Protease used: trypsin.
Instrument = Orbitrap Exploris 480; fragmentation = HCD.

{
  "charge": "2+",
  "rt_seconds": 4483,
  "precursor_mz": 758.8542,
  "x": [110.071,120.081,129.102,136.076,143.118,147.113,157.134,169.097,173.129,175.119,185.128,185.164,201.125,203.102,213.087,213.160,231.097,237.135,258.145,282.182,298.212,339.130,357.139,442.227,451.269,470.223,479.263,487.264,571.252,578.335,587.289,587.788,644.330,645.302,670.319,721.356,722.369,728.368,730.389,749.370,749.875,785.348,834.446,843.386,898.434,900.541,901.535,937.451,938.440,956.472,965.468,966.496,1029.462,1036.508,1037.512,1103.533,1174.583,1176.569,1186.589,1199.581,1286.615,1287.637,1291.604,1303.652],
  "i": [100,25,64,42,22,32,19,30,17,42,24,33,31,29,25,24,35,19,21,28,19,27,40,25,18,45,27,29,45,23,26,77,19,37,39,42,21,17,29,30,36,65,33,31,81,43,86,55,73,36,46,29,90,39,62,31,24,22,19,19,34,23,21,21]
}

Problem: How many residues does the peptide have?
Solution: Residues: 14.

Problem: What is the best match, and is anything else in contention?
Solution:
1) ETSGLMLDVGGYM[Oxidation]K 0.99

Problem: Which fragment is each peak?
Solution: y1-H2O (129.10), immonium Y (136.08), y1 (147.11), a2 (203.10), b2-H2O (213.09), b2 (231.10), internal-SGL (258.15), b4-H2O (357.14), b5-H2O (470.22), y5 (571.25), y6 (670.32), y7 (785.35), y8 (898.43), y9-CH4SO (965.47), y9 (1029.46), y11 (1199.58), y12 (1286.62)